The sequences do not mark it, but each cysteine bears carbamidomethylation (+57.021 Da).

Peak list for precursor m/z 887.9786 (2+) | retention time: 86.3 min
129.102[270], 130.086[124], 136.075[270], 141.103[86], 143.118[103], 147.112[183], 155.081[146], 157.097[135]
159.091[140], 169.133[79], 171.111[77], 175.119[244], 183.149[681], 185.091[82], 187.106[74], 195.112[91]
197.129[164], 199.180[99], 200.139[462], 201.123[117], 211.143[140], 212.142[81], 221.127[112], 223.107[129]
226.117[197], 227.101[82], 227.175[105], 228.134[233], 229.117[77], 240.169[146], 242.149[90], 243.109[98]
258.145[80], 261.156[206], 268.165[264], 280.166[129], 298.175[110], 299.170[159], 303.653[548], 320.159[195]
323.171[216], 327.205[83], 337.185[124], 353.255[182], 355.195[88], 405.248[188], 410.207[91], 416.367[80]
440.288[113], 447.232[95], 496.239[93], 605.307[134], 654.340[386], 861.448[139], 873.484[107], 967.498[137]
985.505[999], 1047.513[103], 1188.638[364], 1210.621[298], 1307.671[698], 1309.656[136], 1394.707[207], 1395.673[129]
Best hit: LGPISPPQPPSVSAWNK
Match probability: 0.99
Also possible: n/a
Mods: none
Monoisotopic mass: 1773.9414 Da
Error: +0.7 ppm
Explained intensity: 42%
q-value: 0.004
Protein's organism: Homo sapiens
Precursor neutral mass: 1773.943 Da
Residues whose order the peaks leave open: L1-G2, P7-Q8, P9-V12, S13-A14
Ions assigned: 129.102 y1-18, 130.086 y1-17, 143.118 a2, 147.112 y1, 159.091 imm. W, 171.111 b2, 240.169 a3, 258.145 int(VSA), 261.156 y2, 268.165 b3, 280.166 int(PIS-18), 298.175 int(PIS), 323.171 int(PPQ), 355.195 int(GPIS), 447.232 y3, 605.307 y5, 654.340 y12^2, 967.498 y9-18, 985.505 y9, 1210.621 y11, 1307.671 y12, 1394.707 y13

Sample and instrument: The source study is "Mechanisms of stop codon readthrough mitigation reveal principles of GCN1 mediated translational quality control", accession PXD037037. The study's record names Caenorhabditis elegans and Homo sapiens. The protease used was trypsin. Spectra from Q Exactive HF, fragmentation method HCD.